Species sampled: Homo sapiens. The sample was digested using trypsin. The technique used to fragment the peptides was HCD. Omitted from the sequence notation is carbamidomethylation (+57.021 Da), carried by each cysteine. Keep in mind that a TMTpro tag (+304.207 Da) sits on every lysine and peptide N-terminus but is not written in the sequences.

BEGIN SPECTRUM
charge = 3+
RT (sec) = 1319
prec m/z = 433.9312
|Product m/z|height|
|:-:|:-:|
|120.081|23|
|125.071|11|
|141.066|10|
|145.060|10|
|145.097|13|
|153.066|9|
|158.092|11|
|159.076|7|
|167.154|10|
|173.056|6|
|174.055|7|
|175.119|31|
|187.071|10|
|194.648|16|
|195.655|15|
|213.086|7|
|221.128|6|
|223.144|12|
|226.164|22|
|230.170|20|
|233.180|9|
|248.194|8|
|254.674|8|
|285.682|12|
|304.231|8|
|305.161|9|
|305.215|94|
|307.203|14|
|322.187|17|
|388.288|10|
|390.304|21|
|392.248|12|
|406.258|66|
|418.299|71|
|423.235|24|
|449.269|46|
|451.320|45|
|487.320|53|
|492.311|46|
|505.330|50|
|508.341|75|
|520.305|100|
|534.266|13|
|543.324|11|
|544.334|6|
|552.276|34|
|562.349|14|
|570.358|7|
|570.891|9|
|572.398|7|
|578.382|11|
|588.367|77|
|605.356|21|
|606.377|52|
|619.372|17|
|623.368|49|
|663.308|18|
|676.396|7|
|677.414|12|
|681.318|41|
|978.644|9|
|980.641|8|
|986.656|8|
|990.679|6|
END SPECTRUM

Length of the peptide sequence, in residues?
7 amino acid residues.

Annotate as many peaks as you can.
451.320: y1 +K; 226.164: y1++; 508.341: y2 +G; 254.674: y2++; 623.368: y3 +D; 418.299: b1 +L; 505.330: b2 +S; 606.377: b3 +T; 677.414: b4 +A; 605.356: y3-H2O; 676.396: y4-H2O; 487.320: b2-H2O; 588.367: b3-H2O; 390.304: a1; 578.382: a3; 305.215: tag ion

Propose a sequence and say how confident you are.
LSTADGK (almost certain, 98%)

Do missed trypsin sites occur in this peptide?
Zero.

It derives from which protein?
Ankyrin repeat and KH domain-containing protein 1 (ANKHD1, Q8IWZ3), residues 158 to 164; the same sequence is also encoded elsewhere (other genes: 1).

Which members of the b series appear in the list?
b1, b2, b3 and b4.